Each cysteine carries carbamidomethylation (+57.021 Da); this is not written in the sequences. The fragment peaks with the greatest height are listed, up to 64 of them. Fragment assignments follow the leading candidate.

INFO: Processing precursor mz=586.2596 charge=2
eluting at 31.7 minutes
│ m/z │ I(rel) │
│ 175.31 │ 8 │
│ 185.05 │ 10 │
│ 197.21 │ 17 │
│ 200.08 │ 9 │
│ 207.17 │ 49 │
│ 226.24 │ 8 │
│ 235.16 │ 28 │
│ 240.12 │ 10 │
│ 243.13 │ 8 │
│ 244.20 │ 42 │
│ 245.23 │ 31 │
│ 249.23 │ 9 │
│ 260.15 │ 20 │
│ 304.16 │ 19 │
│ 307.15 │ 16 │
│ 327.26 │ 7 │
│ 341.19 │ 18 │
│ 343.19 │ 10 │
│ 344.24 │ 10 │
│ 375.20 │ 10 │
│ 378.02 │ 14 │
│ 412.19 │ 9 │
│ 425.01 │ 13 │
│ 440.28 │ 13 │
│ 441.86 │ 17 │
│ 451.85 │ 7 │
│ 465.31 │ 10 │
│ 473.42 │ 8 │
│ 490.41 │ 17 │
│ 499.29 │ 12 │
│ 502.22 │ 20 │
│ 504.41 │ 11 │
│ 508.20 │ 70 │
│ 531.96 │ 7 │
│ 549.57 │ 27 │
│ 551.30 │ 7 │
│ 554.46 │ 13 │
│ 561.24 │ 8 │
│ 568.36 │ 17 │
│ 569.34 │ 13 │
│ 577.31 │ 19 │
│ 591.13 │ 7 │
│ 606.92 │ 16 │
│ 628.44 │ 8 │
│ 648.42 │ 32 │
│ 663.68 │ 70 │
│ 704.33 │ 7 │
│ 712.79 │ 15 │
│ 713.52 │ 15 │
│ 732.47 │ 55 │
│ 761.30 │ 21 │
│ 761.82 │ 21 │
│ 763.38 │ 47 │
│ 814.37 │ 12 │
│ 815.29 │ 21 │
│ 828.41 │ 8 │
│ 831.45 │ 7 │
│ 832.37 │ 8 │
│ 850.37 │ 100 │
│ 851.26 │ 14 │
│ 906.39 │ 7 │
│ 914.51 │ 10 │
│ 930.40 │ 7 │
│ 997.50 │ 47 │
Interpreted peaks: y8 = 850.37, y7 = 763.38, y9 = 997.50, y6 = 648.42, y2 = 260.15, p-18(2+) = 577.31, b3-18 = 304.16, y4 = 490.41, y8 M+1 = 851.26, y9(2+) = 499.29, y3 = 375.20, y5 = 561.24, b2 = 175.31, y8-18 = 832.37, y2-17 = 243.13
Rank 1: SSFSN[Deamidated]SADDIK
Match confidence: 0.99
Not ruled out: none
Modified residues: deamidation on N5 | Chemical formula: C48H74N12O22 | Theoretical neutral mass: 1170.5041 Da | Precursor error: +0.5 ppm | Share of listed intensity explained: 30% | Cleavages seen: 8 of 10 | Source protein: Chromobox protein homolog 5 (Cbx5, Q61686) | Protein's organism: Mus musculus | Measured neutral mass: 1170.505 Da | Order not fixed by the main ion series: I10-K11

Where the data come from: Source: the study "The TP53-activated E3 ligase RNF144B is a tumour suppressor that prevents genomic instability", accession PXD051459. Taxon: Mus musculus. Experimental condition: material: oncogene-expressing (E1A, HRas G12V) mouse embryonic fibroblasts; genotype: Rnf144b knockdown (shRNA); medium: DMEM with 10% FBS. The peptides result from digestion with trypsin. Spectra from Orbitrap Eclipse, fragmentation method HCD. Expect fragment mass errors of up to 0.5 m/z.